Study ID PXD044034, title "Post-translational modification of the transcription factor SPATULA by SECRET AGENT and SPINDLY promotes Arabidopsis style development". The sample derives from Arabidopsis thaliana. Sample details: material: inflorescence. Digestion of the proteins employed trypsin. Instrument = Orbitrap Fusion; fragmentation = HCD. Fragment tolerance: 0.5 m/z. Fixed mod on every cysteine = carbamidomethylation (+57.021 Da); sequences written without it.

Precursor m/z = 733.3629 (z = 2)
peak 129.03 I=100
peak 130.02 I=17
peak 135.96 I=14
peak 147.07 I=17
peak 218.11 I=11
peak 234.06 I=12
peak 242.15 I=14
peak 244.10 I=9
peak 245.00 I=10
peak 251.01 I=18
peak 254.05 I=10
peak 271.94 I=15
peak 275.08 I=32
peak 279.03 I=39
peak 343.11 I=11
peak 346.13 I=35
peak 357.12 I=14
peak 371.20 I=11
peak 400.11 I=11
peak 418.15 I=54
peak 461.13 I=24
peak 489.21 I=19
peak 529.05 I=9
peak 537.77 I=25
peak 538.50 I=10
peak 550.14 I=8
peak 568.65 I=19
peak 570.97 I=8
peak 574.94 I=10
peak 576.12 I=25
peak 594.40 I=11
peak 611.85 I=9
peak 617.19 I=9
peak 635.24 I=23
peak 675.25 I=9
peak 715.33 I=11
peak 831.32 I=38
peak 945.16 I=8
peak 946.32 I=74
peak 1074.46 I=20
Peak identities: 129.03 (y1-H2O) | 147.07 (y1) | 218.11 (y2) | 251.01 (a2) | 275.08 (y3) | 279.03 (b2) | 346.13 (y4) | 461.13 (y5) | 537.77 (y11(2+)) | 576.12 (y6) | 594.40 (y12(2+)) | 617.19 (b5-H2O) | 635.24 (b5) | 675.25 (y7) | 831.32 (y9) | 946.32 (y10) | 1074.46 (y11)
Ranking:
1. YDIKDVGVDN[Deamidated]AGAK, probability 99%
Mods: deamidation on N10
Error: +1.1 ppm
Intensity explained: 62%
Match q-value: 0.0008
Stretches of unproven order: Y1-D2, V6-G7